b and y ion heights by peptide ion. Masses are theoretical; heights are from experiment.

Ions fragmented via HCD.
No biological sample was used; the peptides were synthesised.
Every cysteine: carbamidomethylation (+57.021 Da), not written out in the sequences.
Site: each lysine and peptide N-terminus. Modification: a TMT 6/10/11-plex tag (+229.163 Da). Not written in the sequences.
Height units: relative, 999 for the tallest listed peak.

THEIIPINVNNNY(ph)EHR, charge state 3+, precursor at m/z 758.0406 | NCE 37
{175.119, 240} "y1"
{234.642, 70} "b2++"
{299.163, 839} "b3++"
{312.178, 230} "y2"
{331.218, 50} "b1"
{355.705, 609} "b4++"
{412.247, 280} "b5++"
{441.220, 40} "y3"
{460.774, 190} "b6++"
{468.277, 280} "b2"
{513.693, 50} "y7++"
{517.316, 30} "b7++"
{563.227, 10} "y8++"
{574.337, 30} "b8++"
{597.319, 999} "b3"
{623.871, 30} "b9++"
{684.250, 70} "y4"
{710.403, 869} "b4"
{725.317, 50} "y11++"
{798.293, 120} "y5"
{823.488, 819} "b5"
{912.336, 170} "y6"
{920.540, 20} "b6"
{1026.379, 310} "y7"
{1033.624, 40} "b7"
{1125.447, 110} "y8"
{1147.667, 30} "b8"
{1239.490, 170} "y9"
{1352.574, 70} "y10"
{1449.627, 120} "y11"

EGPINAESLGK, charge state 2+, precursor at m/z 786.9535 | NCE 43
{359.213, 999} "b1"
{376.276, 350} "y1"
{416.234, 679} "b2"
{433.297, 579} "y2"
{513.287, 240} "b3"
{546.381, 200} "y3"
{626.371, 190} "b4"
{633.413, 290} "y4"
{740.414, 350} "b5"
{762.456, 110} "y5"
{811.451, 120} "b6"
{833.493, 110} "y6"
{940.494, 140} "b7"
{947.536, 80} "y7"
{1027.526, 60} "b8"
{1060.620, 20} "y8"
{1140.610, 20} "b9"
{1157.673, 10} "y9"
{1197.631, 20} "b10"
{1214.694, 40} "y10"

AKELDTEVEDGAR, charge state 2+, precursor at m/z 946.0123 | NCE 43
{175.119, 370} "y1"
{246.156, 30} "y2"
{301.207, 90} "b1"
{303.178, 999} "y3"
{418.204, 130} "y4"
{547.247, 20} "y5"
{558.837, 40} "b6++"
{623.358, 100} "b7++"
{646.315, 80} "y6"
{658.465, 70} "b2"
{672.892, 20} "b8++"
{775.358, 20} "y7"
{787.508, 60} "b3"
{794.927, 20} "b10++"
{876.406, 170} "y8"
{900.592, 10} "b4"
{991.433, 10} "y9"
{1015.619, 80} "b5"
{1104.517, 20} "y10"
{1116.667, 10} "b6"
{1245.709, 20} "b7"

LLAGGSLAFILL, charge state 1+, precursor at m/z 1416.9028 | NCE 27
{343.254, 120} "b1"
{456.338, 100} "b2"
{527.375, 140} "b3"
{584.397, 70} "b4"
{641.418, 50} "b5"
{728.450, 130} "b6"
{841.534, 330} "b7"
{912.572, 579} "b8"
{1059.640, 769} "b9"
{1172.724, 999} "b10"
{1285.808, 759} "b11"

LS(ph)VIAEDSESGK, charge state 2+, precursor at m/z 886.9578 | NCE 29
{343.254, 739} "b1"
{376.276, 340} "y1"
{433.297, 270} "y2"
{510.253, 250} "b2"
{520.329, 480} "y3"
{609.321, 160} "b3"
{649.372, 110} "y4"
{722.405, 440} "b4"
{736.404, 999} "y5"
{793.442, 440} "b5"
{851.431, 380} "y6"
{922.485, 110} "b6"
{980.473, 300} "y7"
{1037.512, 170} "b7"
{1051.510, 659} "y8"
{1164.595, 420} "y9"
{1263.663, 250} "y10"

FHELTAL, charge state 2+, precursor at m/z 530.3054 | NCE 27
{132.102, 132} "y1"
{203.139, 162} "y2"
{304.187, 118} "y3"
{378.716, 705} "b4++"
{429.240, 999} "b5++"
{464.758, 764} "b6++"
{514.298, 147} "b2"
{643.340, 264} "b3"
{756.424, 323} "b4"
{857.472, 132} "b5"

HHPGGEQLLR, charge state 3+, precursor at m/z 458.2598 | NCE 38
{175.119, 200} "y1"
{252.648, 50} "b2++"
{288.203, 50} "y2"
{329.685, 20} "b4++"
{367.229, 999} "b1"
{401.287, 60} "y3"
{422.717, 40} "b6++"
{435.246, 140} "y8++"
{486.746, 60} "b7++"
{504.288, 340} "b2"
{529.346, 130} "y4"
{658.388, 30} "y5"
{715.410, 180} "y6"
{772.431, 629} "y7"
{869.484, 190} "y8"